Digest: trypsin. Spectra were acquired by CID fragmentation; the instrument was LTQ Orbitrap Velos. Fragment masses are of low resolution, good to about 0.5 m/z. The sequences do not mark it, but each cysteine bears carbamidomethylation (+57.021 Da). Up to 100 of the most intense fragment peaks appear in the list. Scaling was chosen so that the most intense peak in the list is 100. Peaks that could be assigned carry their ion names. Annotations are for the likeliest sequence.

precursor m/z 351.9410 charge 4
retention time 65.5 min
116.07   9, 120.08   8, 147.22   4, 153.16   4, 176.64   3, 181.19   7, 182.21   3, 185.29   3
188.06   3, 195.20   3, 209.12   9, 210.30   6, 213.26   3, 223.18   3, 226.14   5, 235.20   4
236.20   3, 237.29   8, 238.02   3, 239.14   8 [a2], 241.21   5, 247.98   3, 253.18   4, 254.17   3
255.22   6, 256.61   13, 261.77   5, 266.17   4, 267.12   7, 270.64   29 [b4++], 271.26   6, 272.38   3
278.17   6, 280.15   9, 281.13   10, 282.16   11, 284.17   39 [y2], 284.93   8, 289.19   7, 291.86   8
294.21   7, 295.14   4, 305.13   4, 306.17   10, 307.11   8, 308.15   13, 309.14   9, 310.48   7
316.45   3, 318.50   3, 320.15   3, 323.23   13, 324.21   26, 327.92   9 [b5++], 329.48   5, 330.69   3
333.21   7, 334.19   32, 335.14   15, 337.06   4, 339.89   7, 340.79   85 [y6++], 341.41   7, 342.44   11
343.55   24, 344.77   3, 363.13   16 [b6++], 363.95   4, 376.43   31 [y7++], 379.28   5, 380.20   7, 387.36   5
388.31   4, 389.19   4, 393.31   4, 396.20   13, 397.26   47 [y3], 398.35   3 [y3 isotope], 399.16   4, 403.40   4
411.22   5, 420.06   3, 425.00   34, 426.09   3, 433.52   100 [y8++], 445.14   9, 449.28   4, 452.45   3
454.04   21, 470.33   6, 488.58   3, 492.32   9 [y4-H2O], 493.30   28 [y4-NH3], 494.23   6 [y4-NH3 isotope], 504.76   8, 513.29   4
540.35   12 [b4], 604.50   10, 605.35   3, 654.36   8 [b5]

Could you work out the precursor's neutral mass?
Multiplying (m/z − 1.00728) by 4 gives a neutral mass of 1403.735 Da.

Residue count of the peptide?
Its length is 12 residues.

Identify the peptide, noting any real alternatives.
HELCNALGILHK
ID confidence: confident

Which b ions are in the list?
b4, b5 and b6.

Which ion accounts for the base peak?
The peak at m/z 433.52 is assigned to y8++, which represents the last 8 residues (NALGILHK), charge 2+.

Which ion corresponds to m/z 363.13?
m/z 363.13 corresponds to b6++, i.e. the first 6 residues (HELCNA), charge 2+.